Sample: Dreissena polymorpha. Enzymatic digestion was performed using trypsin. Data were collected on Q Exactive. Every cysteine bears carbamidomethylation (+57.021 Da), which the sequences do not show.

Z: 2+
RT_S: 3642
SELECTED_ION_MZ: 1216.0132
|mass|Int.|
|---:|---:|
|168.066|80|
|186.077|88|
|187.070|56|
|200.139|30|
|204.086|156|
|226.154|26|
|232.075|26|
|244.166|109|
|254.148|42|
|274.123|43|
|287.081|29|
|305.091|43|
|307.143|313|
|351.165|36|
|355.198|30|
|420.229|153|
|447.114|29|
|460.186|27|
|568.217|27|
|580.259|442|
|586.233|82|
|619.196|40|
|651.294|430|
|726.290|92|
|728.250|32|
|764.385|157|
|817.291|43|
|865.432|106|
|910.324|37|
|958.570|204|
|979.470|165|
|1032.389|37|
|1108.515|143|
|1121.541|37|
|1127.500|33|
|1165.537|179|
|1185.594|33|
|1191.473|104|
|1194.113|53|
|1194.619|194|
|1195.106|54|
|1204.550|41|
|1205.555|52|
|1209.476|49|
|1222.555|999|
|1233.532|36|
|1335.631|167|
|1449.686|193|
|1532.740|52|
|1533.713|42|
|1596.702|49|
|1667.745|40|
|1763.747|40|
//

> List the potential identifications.
1. EGICGSCAM(ox)NIGGENTLACLCK | 99%

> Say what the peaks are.
187.070 (b2+); 232.075 (int(CA)); 274.123 (int(IC)); 287.081 (int(CGS-H2O)); 305.091 (int(CGS)); 307.143 (y2+); 420.229 (y3+); 460.186 (b4+); 580.259 (y4+); 586.233 (b6-H2O+); 651.294 (y5+); 764.385 (y6+); 817.291 (b8-H2O+); 865.432 (y7+); 979.470 (y8+); 1032.389 (b10-CH4SO+); 1108.515 (y9+); 1165.537 (y10+); 1191.473 (b11-H2O+); 1204.550 (y11-H2O+); 1205.555 (y11-H2O+ isotope); 1209.476 (b11+); 1222.555 (y11+); 1335.631 (y12+); 1449.686 (y13+); 1596.702 (y14+); 1667.745 (y15+)